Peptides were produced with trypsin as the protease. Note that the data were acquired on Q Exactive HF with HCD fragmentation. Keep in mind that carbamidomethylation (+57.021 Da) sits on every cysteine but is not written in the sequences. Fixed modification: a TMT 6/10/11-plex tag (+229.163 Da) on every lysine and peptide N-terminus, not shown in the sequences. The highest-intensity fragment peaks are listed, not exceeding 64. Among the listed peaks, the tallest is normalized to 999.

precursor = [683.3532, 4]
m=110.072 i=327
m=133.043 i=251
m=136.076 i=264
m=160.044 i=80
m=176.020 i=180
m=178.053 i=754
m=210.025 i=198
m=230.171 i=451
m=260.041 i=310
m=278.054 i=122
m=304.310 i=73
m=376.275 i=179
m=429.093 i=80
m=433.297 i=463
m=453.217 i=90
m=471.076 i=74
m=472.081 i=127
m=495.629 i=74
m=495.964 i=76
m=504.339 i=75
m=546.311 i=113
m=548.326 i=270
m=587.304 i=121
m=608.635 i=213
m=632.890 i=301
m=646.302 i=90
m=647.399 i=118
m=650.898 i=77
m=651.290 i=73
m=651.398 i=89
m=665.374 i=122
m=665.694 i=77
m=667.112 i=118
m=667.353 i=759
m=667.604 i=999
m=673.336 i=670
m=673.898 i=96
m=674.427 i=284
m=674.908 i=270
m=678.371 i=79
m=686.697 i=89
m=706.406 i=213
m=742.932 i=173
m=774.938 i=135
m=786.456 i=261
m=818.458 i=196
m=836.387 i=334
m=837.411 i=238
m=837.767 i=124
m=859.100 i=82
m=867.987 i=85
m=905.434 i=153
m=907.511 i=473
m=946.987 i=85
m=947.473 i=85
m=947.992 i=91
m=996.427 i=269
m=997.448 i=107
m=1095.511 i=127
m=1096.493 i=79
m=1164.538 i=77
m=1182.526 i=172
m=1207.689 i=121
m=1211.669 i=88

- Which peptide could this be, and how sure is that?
  EQADYCVSHM(ox)KPYVDGK (confidence 99%)

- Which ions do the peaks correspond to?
  376.275 [y1], 433.297 [y2], 548.326 [y3], 647.399 [y4], 907.511 [y6], 632.890 [y7^2+], 706.406 [y8^2+], 774.938 [y9^2+], 818.458 [y10^2+], 867.987 [y11^2+], 947.992 [y12^2+], 686.697 [y13^3+], 673.336 [b4], 836.387 [b5], 996.427 [b6], 1095.511 [b7], 1182.526 [b8], 608.635 [b11^3+], 742.932 [y9-CH4SO^2+], 786.456 [y10-CH4SO^2+], 1164.538 [b8-H2O], 651.290 [b9-H2O^2+], 667.353 [p-CH4SO^4+], 110.072 [H immonium], 133.043 [C(cam) immonium], 136.076 [Y immonium], 230.171 [whole tag], 667.604 [p-CH4SO^4+ isotope]

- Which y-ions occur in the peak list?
  y1, y2, y3, y4, y6, y7, y8, y9, y10, y11, y12 and y13.

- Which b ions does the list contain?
  b4, b5, b6, b7, b8 and b11.

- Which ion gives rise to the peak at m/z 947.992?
  m/z 947.992 corresponds to y12^2+, i.e. the last 12 residues (CVSHMKPYVDGK), charge 2+.